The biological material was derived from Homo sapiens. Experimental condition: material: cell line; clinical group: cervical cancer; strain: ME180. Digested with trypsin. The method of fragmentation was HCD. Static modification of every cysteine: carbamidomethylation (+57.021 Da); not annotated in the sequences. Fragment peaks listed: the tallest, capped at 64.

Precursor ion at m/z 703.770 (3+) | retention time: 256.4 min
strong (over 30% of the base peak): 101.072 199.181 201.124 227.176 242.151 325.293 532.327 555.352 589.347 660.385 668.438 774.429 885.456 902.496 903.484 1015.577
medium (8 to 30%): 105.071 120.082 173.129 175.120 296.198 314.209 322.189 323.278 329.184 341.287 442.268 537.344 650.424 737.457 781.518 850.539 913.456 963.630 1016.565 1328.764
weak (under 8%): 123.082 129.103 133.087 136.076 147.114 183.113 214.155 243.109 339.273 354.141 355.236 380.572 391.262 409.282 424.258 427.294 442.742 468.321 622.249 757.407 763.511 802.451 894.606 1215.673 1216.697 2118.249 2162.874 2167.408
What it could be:
- ILSLQLLLSILQNAGPIFR - 0.99
PTMs: none | Theoretical neutral mass: 2108.2721 Da | Explained intensity: 78% | Observed mass: 2108.288 Da | Residues the ladder does not order: S9-I10, P16-I17
Labelled peaks: 589.35 y5; 774.43 y7; 199.18 a2; 902.50 y8; 660.39 y6; 227.18 b2; 668.44 b6; 201.12 int. LS; 532.33 y4; 555.35 b5; 1015.58 y9; 885.46 y8-NH3; 242.15 int. LQ; 101.07 immonium Q; 963.63 b9-H2O; 314.21 b3; 650.42 b6-H2O; 781.52 b7; 296.20 b3-H2O; 120.08 immonium F; 329.18 int. SLQ; 442.27 int. LSLQ; 322.19 y2; 175.12 y1; 173.13 int. LS-CO; 537.34 b5-H2O; 1328.76 y12; 763.51 b7-H2O; 894.61 b8; 355.24 int. LQL; 243.11 int. QN; 757.41 y7-NH3; 183.11 int. LS-H2O; 409.28 b4-H2O; 427.29 b4; 214.16 int. LQ-CO; 468.32 int. LQLL